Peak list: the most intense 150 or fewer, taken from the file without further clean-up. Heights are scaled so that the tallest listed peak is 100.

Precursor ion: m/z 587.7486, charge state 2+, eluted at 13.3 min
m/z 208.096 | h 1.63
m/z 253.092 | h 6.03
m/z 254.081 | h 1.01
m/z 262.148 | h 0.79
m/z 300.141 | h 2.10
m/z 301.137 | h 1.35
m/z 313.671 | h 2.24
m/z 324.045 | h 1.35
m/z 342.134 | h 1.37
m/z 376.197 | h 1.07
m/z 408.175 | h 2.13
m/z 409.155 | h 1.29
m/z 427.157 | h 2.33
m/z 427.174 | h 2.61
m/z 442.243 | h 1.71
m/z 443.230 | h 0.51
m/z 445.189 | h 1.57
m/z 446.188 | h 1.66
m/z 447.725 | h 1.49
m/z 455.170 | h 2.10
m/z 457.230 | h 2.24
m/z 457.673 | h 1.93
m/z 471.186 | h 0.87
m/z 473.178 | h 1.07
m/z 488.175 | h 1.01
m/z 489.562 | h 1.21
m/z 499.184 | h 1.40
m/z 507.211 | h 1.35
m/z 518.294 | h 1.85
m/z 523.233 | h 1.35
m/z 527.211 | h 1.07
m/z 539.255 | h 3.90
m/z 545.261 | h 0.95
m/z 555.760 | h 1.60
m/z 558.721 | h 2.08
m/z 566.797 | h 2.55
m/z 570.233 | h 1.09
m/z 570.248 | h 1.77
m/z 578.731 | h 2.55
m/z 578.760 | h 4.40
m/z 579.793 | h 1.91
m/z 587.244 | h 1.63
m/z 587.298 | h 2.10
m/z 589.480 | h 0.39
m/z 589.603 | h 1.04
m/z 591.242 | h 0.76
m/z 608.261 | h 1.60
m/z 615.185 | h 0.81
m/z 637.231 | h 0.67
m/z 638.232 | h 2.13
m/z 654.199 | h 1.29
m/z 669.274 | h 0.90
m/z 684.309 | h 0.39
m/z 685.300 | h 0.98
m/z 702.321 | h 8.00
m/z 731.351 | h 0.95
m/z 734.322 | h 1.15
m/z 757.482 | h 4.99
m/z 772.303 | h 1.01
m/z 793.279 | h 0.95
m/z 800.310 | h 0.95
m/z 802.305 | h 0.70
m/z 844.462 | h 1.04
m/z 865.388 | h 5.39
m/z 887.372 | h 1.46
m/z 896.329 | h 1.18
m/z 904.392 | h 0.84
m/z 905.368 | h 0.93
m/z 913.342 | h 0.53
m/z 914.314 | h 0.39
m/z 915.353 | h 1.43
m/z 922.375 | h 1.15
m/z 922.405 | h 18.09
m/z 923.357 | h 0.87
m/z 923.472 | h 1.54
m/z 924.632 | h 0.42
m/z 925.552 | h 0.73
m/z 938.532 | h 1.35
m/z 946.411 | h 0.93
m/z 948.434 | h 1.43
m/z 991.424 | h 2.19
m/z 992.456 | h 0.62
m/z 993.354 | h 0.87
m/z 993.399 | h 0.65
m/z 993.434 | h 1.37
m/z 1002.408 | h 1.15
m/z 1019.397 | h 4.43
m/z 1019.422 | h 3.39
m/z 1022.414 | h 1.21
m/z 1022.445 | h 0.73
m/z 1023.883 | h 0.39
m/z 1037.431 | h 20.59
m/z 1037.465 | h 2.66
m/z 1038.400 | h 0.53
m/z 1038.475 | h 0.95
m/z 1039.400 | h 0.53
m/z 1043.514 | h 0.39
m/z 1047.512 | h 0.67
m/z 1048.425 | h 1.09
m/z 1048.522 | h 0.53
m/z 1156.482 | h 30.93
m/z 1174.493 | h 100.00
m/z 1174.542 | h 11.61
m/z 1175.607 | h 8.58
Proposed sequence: HN(deam)GYYYNSR [secure]
Matched intensity: 51%
Backbone bonds with an ion: 7 of 8
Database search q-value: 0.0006
Precursor neutral mass: 1173.483 Da
Order not fixed by the main ion series: S8-R9
Fragment annotation: y2 at 262.15 | y3 at 376.20 | y4 at 539.26 | y5 at 702.32 | y6 at 865.39 | y7 at 922.41 | y8 at 1037.43 | b2 at 253.09 | b4 at 473.18 | b7 at 913.34 | y5-H2O at 684.31 | y5-NH3 at 685.30 | y7-H2O at 904.39 | y7-NH3 at 905.37 | y8-H2O at 1019.42 | b4-H2O at 455.17 | b7-NH3 at 896.33 | precursor at 1174.49 | int N(deam)GYY at 499.18

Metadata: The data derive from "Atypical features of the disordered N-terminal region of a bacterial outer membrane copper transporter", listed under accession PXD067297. Organism: Caulobacter vibrioides NA1000. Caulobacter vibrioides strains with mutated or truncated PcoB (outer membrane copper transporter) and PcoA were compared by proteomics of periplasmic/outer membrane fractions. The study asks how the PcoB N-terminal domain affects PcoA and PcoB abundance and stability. Conditions of this sample: strain: NA1000; medium: PYE. Protease used: trypsin. Data acquired on timsTOF Pro.